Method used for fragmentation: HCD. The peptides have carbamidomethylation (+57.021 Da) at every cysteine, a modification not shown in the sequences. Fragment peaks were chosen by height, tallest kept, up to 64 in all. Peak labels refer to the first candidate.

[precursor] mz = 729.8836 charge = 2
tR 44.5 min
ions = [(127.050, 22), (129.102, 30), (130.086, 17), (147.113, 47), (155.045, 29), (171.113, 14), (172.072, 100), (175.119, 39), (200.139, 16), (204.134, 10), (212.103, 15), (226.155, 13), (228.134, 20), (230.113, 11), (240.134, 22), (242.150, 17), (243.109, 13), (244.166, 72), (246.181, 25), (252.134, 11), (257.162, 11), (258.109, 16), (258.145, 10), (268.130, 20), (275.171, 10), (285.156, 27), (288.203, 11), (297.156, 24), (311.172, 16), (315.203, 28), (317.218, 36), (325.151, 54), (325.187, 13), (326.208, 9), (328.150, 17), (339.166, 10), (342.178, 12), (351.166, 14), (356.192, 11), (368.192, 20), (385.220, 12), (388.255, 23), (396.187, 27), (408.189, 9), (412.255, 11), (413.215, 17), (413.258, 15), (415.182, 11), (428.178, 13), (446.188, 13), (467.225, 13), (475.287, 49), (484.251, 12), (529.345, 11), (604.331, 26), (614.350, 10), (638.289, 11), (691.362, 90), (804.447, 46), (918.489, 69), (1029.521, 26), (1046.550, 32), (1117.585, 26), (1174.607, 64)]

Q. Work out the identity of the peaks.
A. y1-H2O (129.10); y1-NH3 (130.09); y1 (147.11); b2-NH3 (155.05); int LG (171.11); b2 (172.07); int NL-CO (200.14); int SAA-H2O (212.10); int NL (228.13); int SAA (230.11); int LGA (242.15); int QN (243.11); y2 (246.18); a3 (257.16); b3-NH3 (268.13); b3 (285.16); y3 (317.22); b4-NH3 (325.15); b4 (342.18); int QNL (356.19); a5 (385.22); y4 (388.26); b5-NH3 (396.19); b5 (413.22); y5 (475.29); y6 (604.33); b7-NH3 (638.29); y7 (691.36); y8 (804.45); y9 (918.49); y10-NH3 (1029.52); y10 (1046.55); y11 (1117.59); y12 (1174.61)

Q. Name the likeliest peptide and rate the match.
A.
1. GNLGAQNLSESAAVK (99%)